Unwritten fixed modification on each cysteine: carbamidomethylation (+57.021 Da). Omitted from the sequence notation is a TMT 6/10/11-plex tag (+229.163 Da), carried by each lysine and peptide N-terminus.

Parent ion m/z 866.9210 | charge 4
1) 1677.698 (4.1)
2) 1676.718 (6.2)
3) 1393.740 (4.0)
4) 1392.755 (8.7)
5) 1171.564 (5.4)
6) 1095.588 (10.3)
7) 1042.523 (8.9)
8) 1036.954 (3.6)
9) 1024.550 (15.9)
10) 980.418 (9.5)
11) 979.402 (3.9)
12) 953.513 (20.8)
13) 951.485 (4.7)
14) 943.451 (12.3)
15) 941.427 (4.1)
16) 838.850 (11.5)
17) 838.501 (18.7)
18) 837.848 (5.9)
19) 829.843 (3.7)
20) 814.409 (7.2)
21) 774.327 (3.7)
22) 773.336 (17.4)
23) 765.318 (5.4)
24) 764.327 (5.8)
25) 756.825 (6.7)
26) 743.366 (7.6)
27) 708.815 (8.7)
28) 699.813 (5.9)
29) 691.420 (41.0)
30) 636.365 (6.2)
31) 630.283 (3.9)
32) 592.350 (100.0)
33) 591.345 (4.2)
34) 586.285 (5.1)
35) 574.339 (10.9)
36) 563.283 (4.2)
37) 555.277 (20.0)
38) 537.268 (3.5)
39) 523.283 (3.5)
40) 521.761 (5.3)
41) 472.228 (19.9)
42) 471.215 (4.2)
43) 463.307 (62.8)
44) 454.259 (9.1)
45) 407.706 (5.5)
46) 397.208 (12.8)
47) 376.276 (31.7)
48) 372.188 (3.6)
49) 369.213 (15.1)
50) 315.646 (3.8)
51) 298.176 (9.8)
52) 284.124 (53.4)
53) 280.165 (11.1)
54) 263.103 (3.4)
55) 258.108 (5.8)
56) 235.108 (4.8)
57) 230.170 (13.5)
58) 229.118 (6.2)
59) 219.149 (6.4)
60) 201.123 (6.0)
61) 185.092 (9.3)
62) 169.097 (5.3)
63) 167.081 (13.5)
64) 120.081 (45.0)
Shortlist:
1. SH[+15.9949]CIAEVENDEM[+15.9949]PADLPSLAADFVESK - 0.70
Fragment matches:
1) 1677.698 (4.1) "none"
2) 1676.718 (6.2) "b12"
3) 1393.740 (4.0) "none"
4) 1392.755 (8.7) "y11"
5) 1171.564 (5.4) "b8"
6) 1095.588 (10.3) "y8"
7) 1042.523 (8.9) "b7"
8) 1036.954 (3.6) "b16^2+"
9) 1024.550 (15.9) "y7"
10) 980.418 (9.5) "b15^2+"
11) 979.402 (3.9) "none"
12) 953.513 (20.8) "y6"
13) 951.485 (4.7) "none"
14) 943.451 (12.3) "b6"
15) 941.427 (4.1) "none"
16) 838.850 (11.5) "b12^2+"
17) 838.501 (18.7) "y5"
18) 837.848 (5.9) "none"
19) 829.843 (3.7) "b12-H2O^2+"
20) 814.409 (7.2) "b5"
21) 774.327 (3.7) "none"
22) 773.336 (17.4) "none"
23) 765.318 (5.4) "none"
24) 764.327 (5.8) "none"
25) 756.825 (6.7) "b11-NH3^2+"
26) 743.366 (7.6) "b4"
27) 708.815 (8.7) "none"
28) 699.813 (5.9) "none"
29) 691.420 (41.0) "y4"
30) 636.365 (6.2) "none"
31) 630.283 (3.9) "b3"
32) 592.350 (100.0) "y3"
33) 591.345 (4.2) "none"
34) 586.285 (5.1) "b8^2+"
35) 574.339 (10.9) "y3-H2O"
36) 563.283 (4.2) "none"
37) 555.277 (20.0) "PSLAAD internal"
38) 537.268 (3.5) "none"
39) 523.283 (3.5) "none"
40) 521.761 (5.3) "b7^2+"
41) 472.228 (19.9) "b6^2+"
42) 471.215 (4.2) "none"
43) 463.307 (62.8) "y2"
44) 454.259 (9.1) "none"
45) 407.706 (5.5) "b5^2+"
46) 397.208 (12.8) "PADL internal"
47) 376.276 (31.7) "y1"
48) 372.188 (3.6) "b4^2+"
49) 369.213 (15.1) "PSLA internal"
50) 315.646 (3.8) "b3^2+"
51) 298.176 (9.8) "LPS internal"
52) 284.124 (53.4) "PAD internal"
53) 280.165 (11.1) "LPS-H2O internal"
54) 263.103 (3.4) "DF internal"
55) 258.108 (5.8) "AAD internal"
56) 235.108 (4.8) "DF-CO internal"
57) 230.170 (13.5) "intact tag"
58) 229.118 (6.2) "EV internal"
59) 219.149 (6.4) "none"
60) 201.123 (6.0) "SL internal"
61) 185.092 (9.3) "PS internal"
62) 169.097 (5.3) "PA internal"
63) 167.081 (13.5) "PS-H2O internal"
64) 120.081 (45.0) "imm F"

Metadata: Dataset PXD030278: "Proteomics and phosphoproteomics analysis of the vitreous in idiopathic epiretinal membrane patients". This sample is of Homo sapiens origin. Experimental condition: material: vitreous humor. The proteins were cleaved with trypsin. Measured on Orbitrap Exploris 480 (HCD).